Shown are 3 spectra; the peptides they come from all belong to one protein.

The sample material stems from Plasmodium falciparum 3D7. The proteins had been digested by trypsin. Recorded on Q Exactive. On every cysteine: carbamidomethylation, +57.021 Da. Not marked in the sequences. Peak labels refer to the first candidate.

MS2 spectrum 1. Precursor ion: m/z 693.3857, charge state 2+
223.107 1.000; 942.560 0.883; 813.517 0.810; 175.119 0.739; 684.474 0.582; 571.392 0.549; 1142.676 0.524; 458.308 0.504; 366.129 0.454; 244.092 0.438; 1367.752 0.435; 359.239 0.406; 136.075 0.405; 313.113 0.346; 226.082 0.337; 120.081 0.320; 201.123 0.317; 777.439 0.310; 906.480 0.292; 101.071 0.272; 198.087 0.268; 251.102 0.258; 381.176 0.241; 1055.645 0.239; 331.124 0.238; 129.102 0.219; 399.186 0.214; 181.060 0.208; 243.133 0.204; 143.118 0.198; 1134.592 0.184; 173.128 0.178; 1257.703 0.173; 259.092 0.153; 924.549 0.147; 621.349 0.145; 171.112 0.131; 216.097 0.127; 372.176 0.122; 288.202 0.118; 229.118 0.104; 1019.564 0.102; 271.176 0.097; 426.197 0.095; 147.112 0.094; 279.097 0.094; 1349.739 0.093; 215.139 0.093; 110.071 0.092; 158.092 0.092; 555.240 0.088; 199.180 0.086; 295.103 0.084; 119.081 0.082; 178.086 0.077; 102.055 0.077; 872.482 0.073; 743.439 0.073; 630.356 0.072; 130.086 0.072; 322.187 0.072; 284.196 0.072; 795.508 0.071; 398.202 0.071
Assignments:
* 175.119 = y1+
* 288.202 = y2+
* 359.239 = y3+
* 458.308 = y4+
* 571.392 = y5+
* 684.474 = y6+
* 813.517 = y7+
* 942.560 = y8+
* 1055.645 = y9+
* 1142.676 = y10+
* 1257.703 = y11+
* 244.092 = b2+
* 331.124 = b3+
* 158.092 = y1-NH3+
* 271.176 = y2-NH3+
* 795.508 = y7-H2O+
* 924.549 = y8-H2O+
* 226.082 = b2-H2O+
* 313.113 = b3-H2O+
* 426.197 = b4-H2O+
* 555.240 = b5-H2O+
* 101.071 = a1+
* 216.097 = a2+
* 173.128 = int(SL-CO)
* 201.123 = int(SL)
* 215.139 = int(LE-CO)
* 243.133 = int(LE)
* 259.092 = int(EE)
* 372.176 = int(LEE)
* 102.055 = imm. E
Plausible peptides: {"QDSLEELIVAIR": "99%"}
Probably mixed in: GILDLEIINEVR [z=2] - b2+ 171.112, b3+ 284.196, y5+ 630.356, y6+ 743.439, y7+ 872.482

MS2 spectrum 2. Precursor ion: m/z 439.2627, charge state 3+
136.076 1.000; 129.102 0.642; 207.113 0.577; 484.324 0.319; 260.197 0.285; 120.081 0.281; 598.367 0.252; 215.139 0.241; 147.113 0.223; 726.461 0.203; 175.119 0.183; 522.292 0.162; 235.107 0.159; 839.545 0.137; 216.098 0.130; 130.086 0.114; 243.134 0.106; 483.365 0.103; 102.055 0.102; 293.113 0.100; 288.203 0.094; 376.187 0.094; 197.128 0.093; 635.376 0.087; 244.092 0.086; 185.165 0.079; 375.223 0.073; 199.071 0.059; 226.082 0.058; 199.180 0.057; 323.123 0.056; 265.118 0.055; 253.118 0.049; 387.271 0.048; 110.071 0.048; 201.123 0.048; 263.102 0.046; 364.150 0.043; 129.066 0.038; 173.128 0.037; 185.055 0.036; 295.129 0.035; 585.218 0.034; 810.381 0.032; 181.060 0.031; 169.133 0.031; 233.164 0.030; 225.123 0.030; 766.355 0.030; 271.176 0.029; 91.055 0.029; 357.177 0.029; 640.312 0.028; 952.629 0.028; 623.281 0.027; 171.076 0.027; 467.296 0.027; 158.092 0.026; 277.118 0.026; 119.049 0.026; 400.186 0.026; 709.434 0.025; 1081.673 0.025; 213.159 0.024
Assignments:
* 175.119 = y1+
* 288.203 = y2+
* 387.271 = y3+
* 484.324 = y4+
* 598.367 = y5+
* 726.461 = y6+
* 839.545 = y7+
* 952.629 = y8+
* 1081.673 = y9+
* 235.107 = b2+
* 364.150 = b3+
* 158.092 = y1-NH3+
* 271.176 = y2-NH3+
* 467.296 = y4-NH3+
* 709.434 = y6-NH3+
* 207.113 = a2+
* 169.133 = int(PV-CO)
* 185.165 = int(VL-CO)
* 197.128 = int(PV)
* 213.159 = int(VL)
* 215.139 = int(EI-CO)
* 225.123 = int(EI-H2O)
* 243.134 = int(EI)
* 265.118 = int(YE-CO)
* 293.113 = int(YE)
* 102.055 = imm. E
* 136.076 = imm. Y
Plausible peptides: {"AYEILKNPVLR": "99%"}

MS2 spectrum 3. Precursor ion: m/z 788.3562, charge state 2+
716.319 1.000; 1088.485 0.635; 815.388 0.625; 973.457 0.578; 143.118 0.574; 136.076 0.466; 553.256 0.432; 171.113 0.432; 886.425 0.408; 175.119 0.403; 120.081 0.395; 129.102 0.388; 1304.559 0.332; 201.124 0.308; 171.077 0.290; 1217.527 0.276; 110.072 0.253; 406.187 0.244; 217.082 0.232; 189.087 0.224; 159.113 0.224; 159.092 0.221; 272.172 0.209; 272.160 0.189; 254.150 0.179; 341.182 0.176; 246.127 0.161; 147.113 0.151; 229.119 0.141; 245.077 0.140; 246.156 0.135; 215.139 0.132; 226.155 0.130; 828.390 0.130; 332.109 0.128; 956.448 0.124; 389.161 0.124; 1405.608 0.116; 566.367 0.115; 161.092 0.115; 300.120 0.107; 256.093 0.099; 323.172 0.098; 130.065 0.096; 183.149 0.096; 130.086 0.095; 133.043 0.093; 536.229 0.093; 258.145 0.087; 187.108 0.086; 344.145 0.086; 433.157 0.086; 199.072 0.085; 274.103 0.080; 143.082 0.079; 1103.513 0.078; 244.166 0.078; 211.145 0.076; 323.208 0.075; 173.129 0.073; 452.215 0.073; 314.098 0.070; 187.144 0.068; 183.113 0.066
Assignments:
* 175.119 = y1+
* 272.172 = y2+
* 828.390 = y6+
* 956.448 = y7+
* 1103.513 = y8+
* 229.119 = b2+
* 344.145 = b3+
* 406.187 = y6-NH3++
* 201.124 = a2+
* 120.081 = imm. F
* 136.076 = imm. Y
Plausible peptides: {"DLDEFQTYYEPR": "90%"}

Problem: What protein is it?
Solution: DnaJ protein, putative (PF3D7_1473200, Q8IKA6).

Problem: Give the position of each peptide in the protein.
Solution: AYEILKNPVLR (237-247), DLDEFQTYYEPR (258-269), QDSLEELIVAIR (384-395).

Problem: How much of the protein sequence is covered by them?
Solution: 8% coverage, from 35 of 454 residues.